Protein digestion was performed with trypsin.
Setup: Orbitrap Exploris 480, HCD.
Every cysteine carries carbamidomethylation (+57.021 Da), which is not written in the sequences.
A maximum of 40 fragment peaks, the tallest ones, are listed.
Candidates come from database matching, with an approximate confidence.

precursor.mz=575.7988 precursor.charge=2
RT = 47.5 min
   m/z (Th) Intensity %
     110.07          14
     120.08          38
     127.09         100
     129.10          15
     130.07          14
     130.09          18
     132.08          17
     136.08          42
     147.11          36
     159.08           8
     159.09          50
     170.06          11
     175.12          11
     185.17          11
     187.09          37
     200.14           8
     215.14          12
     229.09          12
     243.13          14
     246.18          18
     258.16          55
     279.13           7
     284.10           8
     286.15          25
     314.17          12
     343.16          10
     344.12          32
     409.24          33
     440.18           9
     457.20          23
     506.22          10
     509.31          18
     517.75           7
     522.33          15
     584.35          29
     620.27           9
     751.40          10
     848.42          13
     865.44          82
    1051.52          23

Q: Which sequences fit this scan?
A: VWNNDIYVK
Reliability: 0.99
Competing matches: nothing close

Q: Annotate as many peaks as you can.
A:
129.10  y1-18
130.09  y1-17
136.08  immonium Y
147.11  y1
159.09  immonium W
229.09  int(NN)
246.18  y2
258.16  a2
286.15  b2
343.16  int(NDI)
344.12  int(NND)
409.24  y3
457.20  int(NNDI)
506.22  int(NDIY)
517.75  y8-17^2
522.33  y4
751.40  y6
848.42  y7-17
865.44  y7
1051.52  y8

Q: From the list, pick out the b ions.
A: b2.